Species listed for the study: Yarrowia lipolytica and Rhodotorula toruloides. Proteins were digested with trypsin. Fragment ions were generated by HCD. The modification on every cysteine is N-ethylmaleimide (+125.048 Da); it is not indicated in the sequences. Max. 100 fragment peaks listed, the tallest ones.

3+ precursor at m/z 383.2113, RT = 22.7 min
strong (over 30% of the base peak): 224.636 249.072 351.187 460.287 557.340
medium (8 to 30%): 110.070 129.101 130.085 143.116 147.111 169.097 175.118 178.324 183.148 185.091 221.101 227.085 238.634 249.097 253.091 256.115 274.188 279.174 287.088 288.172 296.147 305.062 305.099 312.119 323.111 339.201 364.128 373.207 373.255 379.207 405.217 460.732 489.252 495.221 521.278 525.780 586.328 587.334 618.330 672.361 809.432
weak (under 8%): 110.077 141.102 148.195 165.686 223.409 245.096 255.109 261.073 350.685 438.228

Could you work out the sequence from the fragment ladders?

Precursor record: m/z 383.2113 | charge 3+ | neutral mass 1146.612 Da.

The y ladder begins at 19.018 (water plus a proton) and is read from the C-terminus:
y1 175.118: +156.100 = R
y2 274.188: +99.070 = V
y3 373.255: +99.067 = V
y4 460.287: +87.032 = S
y5 557.340: +97.053 = P
y6 672.361: +115.021 = D
y7 809.432: +137.071 = H
Interval from the last y ion to the full peptide (MH+): 338.19 = a stretch of undetermined residues

Putting the steps together: [338.19]HDPSVVR. This is not a full sequence.

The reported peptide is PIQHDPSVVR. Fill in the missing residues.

PIQ accounts for the 338.19 gap (calc. 338.195).
Whole peptide: calculated 1146.615 Da, measured 1146.612.

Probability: 99%
Fragment matches: [(110.07, "immonium H"), (175.12, "y1+"), (183.15, "a2+"), (238.63, "b4++"), (274.19, "y2+"), (279.17, "y5++"), (296.15, "b5++"), (339.20, "b3+"), (373.26, "y3+"), (379.21, "IQH internal"), (405.22, "y7++"), (460.29, "y4+"), (460.73, "y8-NH3++"), (525.78, "y9++"), (557.34, "y5+"), (672.36, "y6+"), (809.43, "y7+")]